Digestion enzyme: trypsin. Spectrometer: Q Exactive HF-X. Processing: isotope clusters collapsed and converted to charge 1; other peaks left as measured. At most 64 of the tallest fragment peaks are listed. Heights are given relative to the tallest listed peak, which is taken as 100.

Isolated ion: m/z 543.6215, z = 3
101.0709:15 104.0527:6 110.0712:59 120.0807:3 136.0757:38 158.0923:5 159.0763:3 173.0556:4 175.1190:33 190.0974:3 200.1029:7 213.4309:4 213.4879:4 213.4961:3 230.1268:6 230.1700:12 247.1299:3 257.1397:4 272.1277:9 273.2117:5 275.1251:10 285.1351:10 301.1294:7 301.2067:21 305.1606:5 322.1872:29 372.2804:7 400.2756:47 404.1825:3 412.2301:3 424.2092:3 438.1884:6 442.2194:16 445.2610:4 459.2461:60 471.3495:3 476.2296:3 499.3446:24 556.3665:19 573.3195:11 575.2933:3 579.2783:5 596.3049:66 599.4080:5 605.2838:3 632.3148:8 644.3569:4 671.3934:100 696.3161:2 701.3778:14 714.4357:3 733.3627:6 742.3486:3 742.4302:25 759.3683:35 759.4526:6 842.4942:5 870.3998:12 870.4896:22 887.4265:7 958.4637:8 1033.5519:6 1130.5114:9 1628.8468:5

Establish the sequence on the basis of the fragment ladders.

The precursor sits at m/z 543.6215 with charge 3+, so the neutral mass is 1627.843 Da.

y series, C-terminal residue first, counted from water plus a proton (19.018):
y1 175.1190: +156.1012 = R
y2 322.1872: +147.0682 = F
y3 459.2461: +137.0589 = H
y4 596.3049: +137.0588 = H
y5 759.3683: +163.0634 = Y
y6 887.4265: +128.0582 = Q
y7 958.4637: +71.0372 = A
y9 1130.5114: +172.0477 = a gap (could be D + G, in either order)
The last y ion falls 498.34 short of MH+, which corresponds to a gap (could be L/I + R, after taking off the terminal +229.16, in either order)

Starting from a proton (1.007), the b series reads from the N-terminus:
b1 301.2067: +300.1994 = A with the terminal +229.16
b2 400.2756: +99.0689 = V
b3 499.3446: +99.0690 = V
b4 556.3665: +57.0219 = G
b5 671.3934: +115.0269 = D
b6 742.4302: +71.0368 = A
b7 870.4896: +128.0594 = Q
b8 1033.5519: +163.0623 = Y

(+229.16)-AVVGDAQYHHFR, calculated mass 1627.842 Da, is the peptide that was matched.

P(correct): 0.99
Ions assigned: 175.1190 = y1, 322.1872 = y2, 459.2461 = y3, 230.1268 = y3²⁺, 596.3049 = y4, 759.3683 = y5, 887.4265 = y6, 958.4637 = y7, 1130.5114 = y9, 301.2067 = b1, 400.2756 = b2, 499.3446 = b3, 556.3665 = b4, 671.3934 = b5, 742.4302 = b6, 870.4896 = b7, 1033.5519 = b8, 158.0923 = y1-NH3, 305.1606 = y2-NH3, 442.2194 = y3-NH3, 579.2783 = y4-NH3, 742.3486 = y5-NH3, 870.3998 = y6-NH3, 273.2117 = a1, 372.2804 = a2, 471.3495 = a3, 714.4357 = a6, 842.4942 = a7, 1628.8468 = precursor, 173.0556 = GD internal, 200.1029 = AQ internal, 247.1299 = HH-CO internal, 257.1397 = HF-CO internal, 275.1251 = HH internal, 285.1351 = HF internal, 301.1294 = YH internal, 438.1884 = YHH internal, 101.0709 = immonium Q, 110.0712 = immonium H, 120.0807 = immonium F, 136.0757 = immonium Y, 230.1700 = tag ion